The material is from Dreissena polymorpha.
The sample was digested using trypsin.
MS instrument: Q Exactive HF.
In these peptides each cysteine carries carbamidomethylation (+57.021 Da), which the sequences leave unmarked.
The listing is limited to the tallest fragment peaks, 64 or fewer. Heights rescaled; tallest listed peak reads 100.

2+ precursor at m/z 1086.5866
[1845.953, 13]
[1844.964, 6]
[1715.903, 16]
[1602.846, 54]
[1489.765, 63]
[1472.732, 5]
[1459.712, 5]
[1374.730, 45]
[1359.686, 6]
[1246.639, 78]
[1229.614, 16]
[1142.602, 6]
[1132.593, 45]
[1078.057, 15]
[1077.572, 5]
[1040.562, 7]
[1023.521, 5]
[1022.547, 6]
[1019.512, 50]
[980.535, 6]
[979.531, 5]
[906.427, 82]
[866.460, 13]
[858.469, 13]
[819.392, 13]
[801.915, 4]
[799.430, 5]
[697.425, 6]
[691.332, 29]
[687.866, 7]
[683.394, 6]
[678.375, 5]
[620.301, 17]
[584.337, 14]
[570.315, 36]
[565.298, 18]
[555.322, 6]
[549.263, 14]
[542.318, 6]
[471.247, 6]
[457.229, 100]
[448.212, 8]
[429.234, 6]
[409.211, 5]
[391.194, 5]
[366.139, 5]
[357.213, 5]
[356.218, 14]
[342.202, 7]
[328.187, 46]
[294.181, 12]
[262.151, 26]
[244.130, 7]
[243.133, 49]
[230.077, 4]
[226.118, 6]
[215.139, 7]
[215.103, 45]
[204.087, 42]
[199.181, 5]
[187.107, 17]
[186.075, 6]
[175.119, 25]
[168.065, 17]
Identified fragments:
175.119  y1 +R
262.151  y2 +S
391.194  y3 +E
448.212  y4 +G
549.263  y5 +T
620.301  y6 +A
691.332  y7 +A
819.392  y8 +Q
906.427  y9 +S
1019.512  y10 +I
1132.593  y11 +L
1246.639  y12 +N
1374.730  y13 +K
687.866  y13^2+
1489.765  y14 +D
1602.846  y15 +L
801.915  y15^2+
858.469  y16^2+ +I
1844.964  y17 +E
979.531  y18^2+ +L
215.103  b2 +DV
328.187  b3 +L
457.229  b4 +E
570.315  b5 +I
683.394  b6 +L
1040.562  b9 +DKN
1229.614  y12-17
1472.732  y14-17
1022.547  b9-18
187.107  a2
429.234  a4
542.318  a5
1077.572  parent-18^2+
1078.057  parent-17^2+
215.139  LE-28 internal
243.133  LE internal
244.130  DK internal
342.202  VLE internal
356.218  LEI internal
357.213  LDK internal
471.247  EILD internal
Proposed peptide: DVLEILDKNLISQAATGESR - probable
PTMs: none
Molecular formula: C92H158N26O34
Monoisotopic mass: 2171.1434 Da
Mass error: +7.0 ppm
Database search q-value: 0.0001
Protein's organism: Dreissena polymorpha